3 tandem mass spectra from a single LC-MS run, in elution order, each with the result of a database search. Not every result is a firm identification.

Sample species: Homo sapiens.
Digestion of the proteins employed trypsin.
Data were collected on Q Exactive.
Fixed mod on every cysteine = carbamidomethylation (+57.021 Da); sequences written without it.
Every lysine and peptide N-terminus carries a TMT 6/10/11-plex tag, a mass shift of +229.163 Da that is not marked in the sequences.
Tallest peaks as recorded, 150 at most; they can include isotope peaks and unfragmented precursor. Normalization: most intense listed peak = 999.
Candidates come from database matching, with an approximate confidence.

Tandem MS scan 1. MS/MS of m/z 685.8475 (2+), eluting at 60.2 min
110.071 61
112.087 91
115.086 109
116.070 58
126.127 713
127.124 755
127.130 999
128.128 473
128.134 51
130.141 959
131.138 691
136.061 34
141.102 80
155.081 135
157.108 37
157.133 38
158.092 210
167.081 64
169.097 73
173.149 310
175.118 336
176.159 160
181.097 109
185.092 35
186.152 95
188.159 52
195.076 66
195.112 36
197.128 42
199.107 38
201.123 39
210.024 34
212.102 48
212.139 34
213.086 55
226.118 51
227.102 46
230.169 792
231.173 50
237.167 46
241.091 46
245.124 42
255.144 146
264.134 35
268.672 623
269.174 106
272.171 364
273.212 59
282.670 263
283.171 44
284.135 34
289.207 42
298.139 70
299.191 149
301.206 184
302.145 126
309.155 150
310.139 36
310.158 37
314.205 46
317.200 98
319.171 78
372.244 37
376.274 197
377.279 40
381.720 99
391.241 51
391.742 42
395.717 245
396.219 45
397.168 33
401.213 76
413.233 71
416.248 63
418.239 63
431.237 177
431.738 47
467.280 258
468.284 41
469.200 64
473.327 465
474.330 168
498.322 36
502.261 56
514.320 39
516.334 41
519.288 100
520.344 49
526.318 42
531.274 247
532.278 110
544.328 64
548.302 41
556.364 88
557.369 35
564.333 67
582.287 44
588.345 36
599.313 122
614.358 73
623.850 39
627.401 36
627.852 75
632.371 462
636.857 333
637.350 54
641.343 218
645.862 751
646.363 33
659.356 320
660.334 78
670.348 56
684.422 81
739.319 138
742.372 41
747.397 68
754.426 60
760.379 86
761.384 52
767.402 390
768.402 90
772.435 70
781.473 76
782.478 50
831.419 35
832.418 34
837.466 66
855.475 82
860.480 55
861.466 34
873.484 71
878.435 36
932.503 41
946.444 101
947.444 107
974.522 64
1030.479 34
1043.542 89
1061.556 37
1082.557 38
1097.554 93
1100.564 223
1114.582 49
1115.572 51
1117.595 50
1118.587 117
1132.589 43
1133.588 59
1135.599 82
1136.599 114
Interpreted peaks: Imm-R-NH3 at 112.087, reporter at 126.127, reporter at 127.124, reporter at 127.130, reporter at 128.128, reporter at 128.134, reporter at 130.141, reporter at 131.138, y1-H2O+ at 157.108, y1-NH3+ at 158.092, y1+ at 175.118, intact tag at 230.169, intact tag iso1 at 231.173, y2-NH3+ at 245.124, y3-NH3+ at 302.145, internal-ITV at 314.205, y3+ at 319.171, b1+ at 397.168, y4-NH3+ at 401.213, b2-H3PO4+ at 413.233, y4+ at 418.239, y5-NH3+ at 502.261, y5+ at 519.288, b3-H3PO4+ at 526.318, y6-H2O+ at 614.358, y6+ at 632.371, precursor-H3PO4++ at 636.857, b4-H3PO4+ at 641.343, b4+ at 739.319, y7+ at 747.397, b5-H3PO4+ at 754.426, b6-H3PO4+ at 855.475, y8+ at 860.480, y9+ at 974.522
Likeliest peptide: S[Phospho]NLDITVGSR, probability 99%
Mods: phosphorylation on S1 | Matched intensity: 42% | From protein: Phosphatidylinositol 4-kinase alpha (PI4KA, P42356) | Order not shown by the fragments: G8-S9

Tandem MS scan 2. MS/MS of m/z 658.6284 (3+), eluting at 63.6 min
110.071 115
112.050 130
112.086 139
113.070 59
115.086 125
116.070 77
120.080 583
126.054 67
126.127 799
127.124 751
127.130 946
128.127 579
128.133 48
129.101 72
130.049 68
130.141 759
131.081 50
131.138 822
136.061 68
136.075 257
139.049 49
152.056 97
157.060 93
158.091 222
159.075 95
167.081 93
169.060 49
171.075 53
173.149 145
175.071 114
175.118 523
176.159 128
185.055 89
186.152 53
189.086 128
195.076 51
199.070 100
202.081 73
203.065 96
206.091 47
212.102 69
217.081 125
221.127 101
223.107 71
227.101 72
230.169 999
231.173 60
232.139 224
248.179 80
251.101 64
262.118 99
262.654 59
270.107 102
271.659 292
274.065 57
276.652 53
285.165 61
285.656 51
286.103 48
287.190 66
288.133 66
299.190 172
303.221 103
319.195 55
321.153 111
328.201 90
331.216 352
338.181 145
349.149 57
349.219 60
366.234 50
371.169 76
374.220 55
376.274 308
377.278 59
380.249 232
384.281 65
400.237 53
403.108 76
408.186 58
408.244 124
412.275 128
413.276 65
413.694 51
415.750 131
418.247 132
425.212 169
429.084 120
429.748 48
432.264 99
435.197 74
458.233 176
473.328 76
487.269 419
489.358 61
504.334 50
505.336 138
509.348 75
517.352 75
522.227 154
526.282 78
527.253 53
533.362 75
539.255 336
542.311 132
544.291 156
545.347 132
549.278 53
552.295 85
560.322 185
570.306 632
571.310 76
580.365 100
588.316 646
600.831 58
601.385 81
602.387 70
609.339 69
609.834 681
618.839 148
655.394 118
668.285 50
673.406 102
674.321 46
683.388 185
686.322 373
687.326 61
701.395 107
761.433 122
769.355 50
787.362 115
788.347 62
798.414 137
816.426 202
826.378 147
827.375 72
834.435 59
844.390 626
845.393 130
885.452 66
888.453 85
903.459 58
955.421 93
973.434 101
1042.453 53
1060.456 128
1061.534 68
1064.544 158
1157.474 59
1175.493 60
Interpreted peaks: Imm-R-NH3 at 112.086, Imm-F at 120.080, reporter at 126.127, reporter at 127.124, reporter at 127.130, reporter at 128.127, reporter at 128.133, reporter at 130.141, reporter at 131.138, Imm-Y at 136.075, y1-NH3+ at 158.091, y1+ at 175.118, intact tag at 230.169, intact tag iso1 at 231.173, a1+ at 303.221, y2-NH3+ at 321.153, b1+ at 331.216, y2+ at 338.181, internal-FNS at 349.149, b2-H2O+ at 400.237, y3-NH3+ at 408.186, y7-H2O++ at 413.694, b2+ at 418.247, y3+ at 425.212, b3-H3PO4+ at 487.269, y4-NH3+ at 522.227, y4+ at 539.255, b4-H3PO4+ at 588.316, b4-H2O+ at 668.285, y5+ at 686.322, y5+ iso1 at 687.326, b5-H3PO4+ at 701.395, y6-H2O+ at 769.355, y6+ at 787.362, b6-H3PO4+ at 816.426, y7-H2O+ at 826.378, y7-H2O+ iso1 at 827.375, y7+ at 844.390, y7+ iso1 at 845.393, b7-H3PO4+ at 903.459, y8-H2O+ at 955.421, y8+ at 973.434, y9-H2O+ at 1042.453, y9+ at 1060.456, y10-H2O+ at 1157.474, y10+ at 1175.493
Likeliest peptide: TSS[Phospho]TLDSEGTFNSYR, probability 80% / TSST[Phospho]LDSEGTFNSYR, probability 20%
The doubt is over which residue is modified.
From protein: TBC1 domain family member 5 (TBC1D5, Q92609)

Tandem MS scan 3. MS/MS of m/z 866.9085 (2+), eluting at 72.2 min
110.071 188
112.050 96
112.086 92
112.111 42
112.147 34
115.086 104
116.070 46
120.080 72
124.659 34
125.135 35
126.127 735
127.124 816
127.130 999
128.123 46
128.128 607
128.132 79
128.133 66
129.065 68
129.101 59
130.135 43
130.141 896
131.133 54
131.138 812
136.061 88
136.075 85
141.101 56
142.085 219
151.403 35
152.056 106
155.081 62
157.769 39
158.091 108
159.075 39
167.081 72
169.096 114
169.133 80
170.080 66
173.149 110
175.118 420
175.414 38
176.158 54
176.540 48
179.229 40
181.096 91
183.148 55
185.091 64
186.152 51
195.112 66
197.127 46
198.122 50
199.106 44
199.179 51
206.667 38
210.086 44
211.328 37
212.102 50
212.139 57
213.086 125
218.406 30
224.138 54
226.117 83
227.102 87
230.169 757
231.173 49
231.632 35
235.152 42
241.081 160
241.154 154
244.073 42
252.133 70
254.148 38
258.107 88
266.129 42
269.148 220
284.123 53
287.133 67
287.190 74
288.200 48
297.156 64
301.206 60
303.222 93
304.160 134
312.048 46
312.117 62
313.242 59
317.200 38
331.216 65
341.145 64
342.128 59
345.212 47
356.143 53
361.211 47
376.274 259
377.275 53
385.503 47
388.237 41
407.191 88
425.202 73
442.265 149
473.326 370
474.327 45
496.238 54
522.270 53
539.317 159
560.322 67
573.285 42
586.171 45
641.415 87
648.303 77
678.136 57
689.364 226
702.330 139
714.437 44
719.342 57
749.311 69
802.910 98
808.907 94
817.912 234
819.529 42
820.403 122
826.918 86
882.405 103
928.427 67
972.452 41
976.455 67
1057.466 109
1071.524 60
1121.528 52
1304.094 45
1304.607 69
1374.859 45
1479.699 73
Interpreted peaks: Imm-R-NH3 at 112.086, reporter at 126.127, reporter at 127.124, reporter at 127.130, reporter at 128.123, reporter at 128.128, reporter at 128.132, reporter at 128.133, reporter at 130.135, reporter at 130.141, reporter at 131.133, reporter at 131.138, y1-NH3+ at 158.091, y1+ at 175.118, intact tag at 230.169, intact tag iso1 at 231.173, y2-NH3+ at 287.133, a1+ at 303.222, y2+ at 304.160, b1+ at 331.216, b2+ at 388.237, b4+ at 560.322, b5+ at 689.364, precursor-H3PO4++ at 817.912, b6+ at 820.403, b8-H3PO4+ at 976.455
Likeliest peptide: TGTAEMSS[Phospho]ILEER, probability 60% / TGTAEMS[Phospho]SILEER, probability 35%
The doubt is over which residue is modified.
From protein: ATP synthase F(1) complex subunit alpha, mitochondrial (ATP5F1A, P25705)